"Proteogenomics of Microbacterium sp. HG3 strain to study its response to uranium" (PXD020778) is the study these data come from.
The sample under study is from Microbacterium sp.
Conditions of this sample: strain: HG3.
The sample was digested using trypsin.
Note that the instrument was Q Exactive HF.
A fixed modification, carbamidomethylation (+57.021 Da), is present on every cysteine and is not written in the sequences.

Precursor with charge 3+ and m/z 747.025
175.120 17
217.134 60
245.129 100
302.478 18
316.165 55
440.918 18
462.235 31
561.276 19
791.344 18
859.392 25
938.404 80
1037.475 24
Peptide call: VSMELGGNAPFVVFDDADLDK - toss-up, 60%
Neutral mass: 2238.053 Da
Peak annotations:
mz,ion
316.17,int. APF
791.34,y7
859.39,b9
938.40,y8
1037.48,y9